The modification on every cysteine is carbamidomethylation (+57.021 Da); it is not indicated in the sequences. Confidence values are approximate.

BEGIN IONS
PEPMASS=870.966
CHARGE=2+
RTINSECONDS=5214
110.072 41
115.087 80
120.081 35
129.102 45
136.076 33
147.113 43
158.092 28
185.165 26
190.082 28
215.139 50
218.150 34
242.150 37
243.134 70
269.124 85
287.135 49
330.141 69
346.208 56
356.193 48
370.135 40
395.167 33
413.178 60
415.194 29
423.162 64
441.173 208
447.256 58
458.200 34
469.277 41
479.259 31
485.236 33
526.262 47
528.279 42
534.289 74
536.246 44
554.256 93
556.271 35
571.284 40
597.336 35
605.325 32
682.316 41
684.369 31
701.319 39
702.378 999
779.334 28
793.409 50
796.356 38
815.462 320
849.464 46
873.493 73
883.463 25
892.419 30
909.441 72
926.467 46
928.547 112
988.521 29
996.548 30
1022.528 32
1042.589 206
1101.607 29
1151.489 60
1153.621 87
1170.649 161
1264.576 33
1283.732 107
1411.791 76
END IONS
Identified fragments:
129.102	y1-H2O
147.113	y1
218.150	y2
242.150	internal-LQ
330.141	b3
346.208	y4
356.193	internal-LQN
370.135	b4-NH3
441.173	b5-NH3
447.256	y5
458.200	b5
469.277	internal-LQNI
485.236	internal-PASTGA
534.289	y6
554.256	b6-NH3
571.284	b6
605.325	y7
682.316	b7-NH3
684.369	y8-H2O
702.378	y8
796.356	b8-NH3
815.462	y9
909.441	b9-NH3
926.467	b9
928.547	y10
1022.528	b10-NH3
1042.589	y11
1153.621	y12-NH3
1170.649	y12
1283.732	y13
1411.791	y15
Shortlist:
* DGR(cit)GALQNIIPASTGAAK 99%
Mods: citrullination on R3
Molecular formula: C73H125N23O26
Intensity explained: 70%

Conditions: Origin (species): Homo sapiens. Experimental condition: material: saliva; clinical group: healthy; fraction: 6. The peptides come from proteins digested with trypsin. Fragmentation type: HCD.